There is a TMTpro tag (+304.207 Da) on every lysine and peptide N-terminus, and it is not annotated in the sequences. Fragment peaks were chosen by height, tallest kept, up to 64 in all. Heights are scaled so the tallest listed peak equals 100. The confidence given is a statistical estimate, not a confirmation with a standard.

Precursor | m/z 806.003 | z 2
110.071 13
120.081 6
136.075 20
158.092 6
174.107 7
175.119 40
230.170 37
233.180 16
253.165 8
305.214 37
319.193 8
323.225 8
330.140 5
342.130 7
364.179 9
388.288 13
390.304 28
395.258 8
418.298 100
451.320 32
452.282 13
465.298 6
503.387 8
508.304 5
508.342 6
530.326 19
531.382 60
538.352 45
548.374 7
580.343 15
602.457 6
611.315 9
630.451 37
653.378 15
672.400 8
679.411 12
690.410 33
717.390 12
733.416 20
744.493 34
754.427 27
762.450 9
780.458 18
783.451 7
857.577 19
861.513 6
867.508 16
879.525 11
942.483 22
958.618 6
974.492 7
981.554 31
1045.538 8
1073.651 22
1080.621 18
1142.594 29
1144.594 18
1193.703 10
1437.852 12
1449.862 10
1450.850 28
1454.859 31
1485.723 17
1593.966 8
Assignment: LIVNLTDSK (prob. 0.99)
Modifications: only the fixed ones
Formula: C60[13C]14H129N13[15N]4O21
Monoisotopic mass: 1609.9900 Da
Taxon: Mus musculus
Peptide ends: one end was not made by the enzyme
Order not shown by the fragments: none
Peak labels: b1 at 418.298 | b2 at 531.382 | y2 at 538.352 | b3 at 630.451 | intact tag at 305.214 | b4 at 744.493 | y1 at 451.320 | y6 at 981.554 | a1 at 390.304 | y4 at 754.427 | b7 at 1073.651 | b5 at 857.577 | y7 at 1080.621 | y5 at 867.508 | y3 at 653.378 | y8 at 1193.703 | a2 at 503.387 | b6 at 958.618 | a3 at 602.457

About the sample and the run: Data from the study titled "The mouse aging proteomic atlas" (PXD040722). Organism of origin: Mus musculus. Sample details: strain: C57BL/6J; genotype: wild type; mixed in run: ages 6, 15, 24 and 30 months. Enzymatic digestion was performed using trypsin. Instrument = Orbitrap Fusion Lumos.